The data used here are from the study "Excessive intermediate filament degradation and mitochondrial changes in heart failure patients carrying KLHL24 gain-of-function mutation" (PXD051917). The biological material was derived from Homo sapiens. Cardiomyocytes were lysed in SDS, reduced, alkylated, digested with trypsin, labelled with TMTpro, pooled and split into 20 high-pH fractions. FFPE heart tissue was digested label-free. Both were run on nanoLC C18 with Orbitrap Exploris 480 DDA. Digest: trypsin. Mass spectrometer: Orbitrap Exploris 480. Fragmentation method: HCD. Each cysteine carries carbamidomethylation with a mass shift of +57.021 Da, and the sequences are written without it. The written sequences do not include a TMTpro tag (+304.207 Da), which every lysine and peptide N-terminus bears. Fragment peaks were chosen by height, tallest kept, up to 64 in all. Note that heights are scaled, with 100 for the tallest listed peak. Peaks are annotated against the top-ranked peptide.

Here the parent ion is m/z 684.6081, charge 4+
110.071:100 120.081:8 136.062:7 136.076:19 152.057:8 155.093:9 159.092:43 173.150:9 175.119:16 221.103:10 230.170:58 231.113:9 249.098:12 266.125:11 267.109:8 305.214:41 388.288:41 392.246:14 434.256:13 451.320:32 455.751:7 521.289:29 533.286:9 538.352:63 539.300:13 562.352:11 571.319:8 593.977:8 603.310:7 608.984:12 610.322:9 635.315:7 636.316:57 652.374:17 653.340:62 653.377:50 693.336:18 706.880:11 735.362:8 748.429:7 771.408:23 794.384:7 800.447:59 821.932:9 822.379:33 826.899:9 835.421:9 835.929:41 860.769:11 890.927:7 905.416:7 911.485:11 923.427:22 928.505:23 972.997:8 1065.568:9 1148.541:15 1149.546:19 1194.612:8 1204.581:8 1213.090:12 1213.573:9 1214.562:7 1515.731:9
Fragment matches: 451.320 = y1 +K, 538.352 = y2 +S, 653.377 = y3 +D, 800.447 = y4 +F, 928.505 = y5 +Q, 1065.568 = y6 +H, 533.286 = y6++, 1194.612 = y7 +E, 392.246 = b1 +S, 521.289 = b2 +E, 636.316 = b3 +N(deam), 693.336 = b4 +G, 822.379 = b5 +E, 923.427 = b6 +T, 771.408 = b8++ +WK, 835.929 = b9++ +E, 603.310 = b10+++ +H, 911.485 = y5-NH3, 455.751 = y5-H2O++, 905.416 = b6-H2O, 794.384 = a5, 249.098 = EH-H2O internal, 266.125 = HQ internal, 267.109 = EH internal, 562.352 = KE internal, 748.429 = WKE internal, 110.071 = immonium H, 120.081 = immonium F, 159.092 = immonium W, 305.214 = tag ion
Top hit: SEN(deam)GETWKEHQFDSK (prob. 0.99)
Formula: C102[13C]21H186N24[15N]6O39; Monoisotopic mass: 2734.4020 Da; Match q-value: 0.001; From protein: Ankyrin-3 (ANK3, Q12955); Residues: 1082-1096; Protein's organism: Homo sapiens; Measured neutral mass: 2734.403 Da; Residues whose order the peaks leave open: W7-K8